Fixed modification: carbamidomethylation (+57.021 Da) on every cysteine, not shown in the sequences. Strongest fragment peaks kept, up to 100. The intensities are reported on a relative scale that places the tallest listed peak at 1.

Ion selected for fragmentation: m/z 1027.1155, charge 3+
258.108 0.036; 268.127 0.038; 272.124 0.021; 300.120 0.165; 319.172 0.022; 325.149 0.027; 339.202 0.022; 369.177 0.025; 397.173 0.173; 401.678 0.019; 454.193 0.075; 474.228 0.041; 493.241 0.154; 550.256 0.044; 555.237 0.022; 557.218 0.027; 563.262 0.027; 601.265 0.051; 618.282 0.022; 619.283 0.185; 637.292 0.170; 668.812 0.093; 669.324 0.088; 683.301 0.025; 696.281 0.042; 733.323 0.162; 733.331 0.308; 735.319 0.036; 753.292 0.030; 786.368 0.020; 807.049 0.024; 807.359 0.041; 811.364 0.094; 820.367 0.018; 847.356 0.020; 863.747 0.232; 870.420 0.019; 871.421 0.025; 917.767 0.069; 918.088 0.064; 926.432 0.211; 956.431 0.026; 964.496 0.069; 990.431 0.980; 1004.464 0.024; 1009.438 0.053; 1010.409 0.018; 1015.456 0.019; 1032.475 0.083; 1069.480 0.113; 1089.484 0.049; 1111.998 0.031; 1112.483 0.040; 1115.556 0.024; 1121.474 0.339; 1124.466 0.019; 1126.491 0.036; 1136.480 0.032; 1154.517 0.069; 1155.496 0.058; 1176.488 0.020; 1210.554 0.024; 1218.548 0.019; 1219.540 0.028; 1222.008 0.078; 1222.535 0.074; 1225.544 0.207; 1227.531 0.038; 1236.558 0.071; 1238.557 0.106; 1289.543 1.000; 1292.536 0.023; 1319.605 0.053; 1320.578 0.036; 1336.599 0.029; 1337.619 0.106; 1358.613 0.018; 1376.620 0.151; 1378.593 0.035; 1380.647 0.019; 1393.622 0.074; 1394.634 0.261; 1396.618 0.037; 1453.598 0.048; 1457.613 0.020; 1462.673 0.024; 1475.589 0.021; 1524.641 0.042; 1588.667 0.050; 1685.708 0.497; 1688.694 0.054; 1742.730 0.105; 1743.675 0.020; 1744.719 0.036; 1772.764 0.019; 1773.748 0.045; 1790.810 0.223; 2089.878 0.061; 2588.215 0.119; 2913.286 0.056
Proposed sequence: GP[Oxidation]PGPAGSP[Oxidation]GPQGFTGPP[Oxidation]GEP[Oxidation]GEP[Oxidation]GSP[Oxidation]GPM[Oxidation]GSR
Probability correct: 55%
Other contenders: GP[Oxidation]PGPAGSP[Oxidation]GPQGFTGPP[Oxidation]GEP[Oxidation]GEP[Oxidation]GSP[Oxidation]GP[Oxidation]MGSR (10%); GPP[Oxidation]GPAGSP[Oxidation]GPQGFTGPP[Oxidation]GEP[Oxidation]GEP[Oxidation]GSPGP[Oxidation]M[Oxidation]GSR (5%); none of these (30%)
Localization is not certain.
Measured neutral mass: 3078.325 Da
Explained peaks for the first candidate:
y13 1289.543
y10 990.431
y17 1685.708
y7 733.331
b16 1394.634
b20 1790.810
y10-CH4SO 926.432
y13-CH4SO 1225.544
b8-H2O 619.283
internal PP[Oxidation]GE 397.173
b8 637.292
internal P[Oxidation]GE 300.120
b6 493.241
b16-H2O 1376.620
b15 1337.619
y18 1742.730
b12 1032.475
y25²⁺ 1222.008
b14 1236.558
b23 2089.878
b15-H2O 1319.605
y16 1588.667
b13 1089.484
b20-NH3 1773.748
b7 550.256
b10 807.359
b3 268.127
internal GSP[Oxidation] 258.108
b15-NH3 1320.578
b14-NH3 1219.540
b4 325.149
internal P[Oxidation]GEP[Oxidation]GS 557.218
y5 563.262
internal TGPP[Oxidation] 369.177
y3 319.172
y15 1475.589
y12 1176.488
y15-H2O 1457.613
y8-H2O²⁺ 401.678
b14-H2O 1218.548
b12-NH3 1015.456
b20-H2O 1772.764
y8 820.367

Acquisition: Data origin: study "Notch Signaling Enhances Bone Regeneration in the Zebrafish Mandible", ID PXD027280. Sample: Danio rerio. Sample conditions: material: regenerating mandible tissue. Proteolytic enzyme: trypsin. The instrument used was Q Exactive HF. Charge deconvolution was applied to those fragments whose charge was readable.